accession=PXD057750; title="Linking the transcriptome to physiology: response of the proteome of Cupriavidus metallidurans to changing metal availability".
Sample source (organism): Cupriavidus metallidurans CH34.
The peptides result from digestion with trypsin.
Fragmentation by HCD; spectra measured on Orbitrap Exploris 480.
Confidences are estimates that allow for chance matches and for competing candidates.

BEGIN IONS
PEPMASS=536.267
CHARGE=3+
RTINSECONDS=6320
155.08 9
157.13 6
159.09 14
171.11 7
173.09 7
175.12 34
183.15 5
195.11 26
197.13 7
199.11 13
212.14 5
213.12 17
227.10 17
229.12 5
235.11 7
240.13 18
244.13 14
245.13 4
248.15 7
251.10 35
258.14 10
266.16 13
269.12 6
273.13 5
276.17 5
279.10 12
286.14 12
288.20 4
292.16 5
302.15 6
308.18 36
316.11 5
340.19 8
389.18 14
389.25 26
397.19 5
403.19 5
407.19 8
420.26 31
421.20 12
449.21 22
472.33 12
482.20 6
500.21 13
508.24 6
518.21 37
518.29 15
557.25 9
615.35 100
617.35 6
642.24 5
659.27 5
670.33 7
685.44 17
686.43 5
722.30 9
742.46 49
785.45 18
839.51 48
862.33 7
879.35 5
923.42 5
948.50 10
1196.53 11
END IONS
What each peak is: 175.12 y1 +R, 276.17 y2 +T, 389.25 y3 +L, 518.29 y4 +E, 615.35 y5 +P, 308.18 y5^2+, 785.45 y7 +GL, 948.50 y8 +Y, 173.09 b2 +TA, 659.27 b6, 879.35 b8 +YG, 155.08 b2-H2O, 862.33 b8-NH3, 340.19 int(LPE), 159.09 Imm-W
Shortlist:
* TADNWAYGLPELTR | secure
Modified residues: none | Formula: C72H107N19O23 | Calculated monoisotopic mass: 1605.7787 Da | Matched intensity: 33% | Bonds covered: 9 of 13 | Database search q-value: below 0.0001 | Organism: Cupriavidus metallidurans